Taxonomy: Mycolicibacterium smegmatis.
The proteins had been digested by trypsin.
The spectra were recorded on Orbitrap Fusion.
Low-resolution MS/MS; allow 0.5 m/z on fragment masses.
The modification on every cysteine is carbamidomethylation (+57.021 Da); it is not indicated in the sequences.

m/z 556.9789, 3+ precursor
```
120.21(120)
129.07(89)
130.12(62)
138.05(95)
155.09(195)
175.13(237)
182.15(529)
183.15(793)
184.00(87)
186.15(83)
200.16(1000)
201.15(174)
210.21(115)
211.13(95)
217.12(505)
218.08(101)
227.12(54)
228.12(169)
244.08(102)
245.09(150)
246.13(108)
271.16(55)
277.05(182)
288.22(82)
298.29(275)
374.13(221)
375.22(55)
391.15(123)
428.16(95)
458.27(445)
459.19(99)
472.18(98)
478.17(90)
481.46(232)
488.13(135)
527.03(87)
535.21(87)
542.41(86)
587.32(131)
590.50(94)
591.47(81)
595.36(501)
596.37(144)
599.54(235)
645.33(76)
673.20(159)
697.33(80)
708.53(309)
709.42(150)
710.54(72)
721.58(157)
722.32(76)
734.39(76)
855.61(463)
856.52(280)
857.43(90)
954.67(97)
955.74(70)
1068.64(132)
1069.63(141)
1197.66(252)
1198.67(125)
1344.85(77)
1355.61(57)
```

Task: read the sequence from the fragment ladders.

Charge 3+ and m/z 556.9789 put the neutral mass of the precursor at 1667.915 Da.

y ladder as read from the C-terminus, with water plus a proton (19.018) as the base:
y1 175.13: +156.11 = R
y2 288.22: +113.09 = L/I
y4 458.27: +170.05 = possibly A + V, or G + L/I
y5 595.36: +137.09 = H
y6 708.53: +113.17 = L/I
y7 855.61: +147.08 = F
y8 954.67: +99.06 = V
y9 1068.64: +113.97 = N
y10 1197.66: +129.02 = E
y11 1344.85: +147.19 = F
Taking the last y ion from MH+ leaves 324.07 = a stretch that the mass alone does not identify

The b-ion series, read from the N-terminus, with a start of 1.007 (one proton):
b2 228.12: +227.11 = possibly A + R, or K/Q + V, or L/I + N
b4 472.18: +244.06 = possibly D + E, or F + P, or L/I + M, or M(+15.99) + P

Joining the ladders at b 228.12 and y 1344.85: 96.96 = P

That gives (227.11 Da)PFENVFLH(170.05 Da)LR; these steps do not settle the rest. L is written for L/I.

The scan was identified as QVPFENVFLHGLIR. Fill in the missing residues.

Gap 227.11 -> QV (227.127)
Gap 170.05 -> GL (170.106)
Peptide mass: 1667.915 Da (calculated).

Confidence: 99%
Annotated peaks: y_1 (175.13), y_2 (288.22), y_4 (458.27), y_5 (595.36), y_5++ (298.29), y_6 (708.53), y_7 (855.61), y_7++ (428.16), y_8 (954.67), y_8++ (478.17), y_9 (1068.64), y_9++ (535.21), y_10 (1197.66), y_10++ (599.54), y_11 (1344.85), y_11++ (673.20), y_12++ (721.58), b_2 (228.12), b_4 (472.18), y_2-NH3 (271.16), y_10-H2O++ (590.50), b_2-H2O (210.21), b_6-H2O (697.33), a_2 (200.16), b_8++ or y_12+++ (481.46), imm F (120.21), y_4 13C (459.19), y_5 13C (596.37), y_6 13C (709.42), y_7 13C (856.52), y_8 13C (955.74), y_10 13C (1198.67)